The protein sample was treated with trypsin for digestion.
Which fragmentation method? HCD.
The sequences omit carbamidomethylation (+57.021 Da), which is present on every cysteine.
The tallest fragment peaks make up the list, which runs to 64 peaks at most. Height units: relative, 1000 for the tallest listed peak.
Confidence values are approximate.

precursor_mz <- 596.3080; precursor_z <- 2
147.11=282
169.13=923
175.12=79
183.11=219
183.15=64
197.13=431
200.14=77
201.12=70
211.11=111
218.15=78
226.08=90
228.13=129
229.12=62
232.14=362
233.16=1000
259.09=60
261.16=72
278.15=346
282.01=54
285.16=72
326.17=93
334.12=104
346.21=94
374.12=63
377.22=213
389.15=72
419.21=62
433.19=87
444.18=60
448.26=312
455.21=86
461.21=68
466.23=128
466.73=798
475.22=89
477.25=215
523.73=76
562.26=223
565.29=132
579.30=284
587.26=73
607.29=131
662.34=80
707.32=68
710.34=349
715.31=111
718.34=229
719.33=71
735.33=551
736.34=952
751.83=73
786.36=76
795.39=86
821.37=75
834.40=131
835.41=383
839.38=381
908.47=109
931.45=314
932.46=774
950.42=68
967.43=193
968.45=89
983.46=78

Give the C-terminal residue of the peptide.
That is lysine (K).

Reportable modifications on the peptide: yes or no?
No, nothing to report.

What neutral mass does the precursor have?
Result 1190.601 Da; calc: (m/z − 1.00728) × 2.

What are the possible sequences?
FIPVEEMQAK, probability 0.99

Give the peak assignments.
147.11 y1
200.14 y2-H2O
201.12 y2-NH3
218.15 y2
233.16 a2
261.16 b2
326.17 internal-PVE
346.21 y3
389.15 internal-EMQ
455.21 internal-PVEE
466.23 y8++
477.25 y4
735.33 y6
834.40 y7
931.45 y8

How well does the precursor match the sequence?
Expected m/z 596.3075; deviation +0.8 ppm.

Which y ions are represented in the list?
y1, y2, y3, y4, y6, y7 and y8.

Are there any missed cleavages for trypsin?
It has none.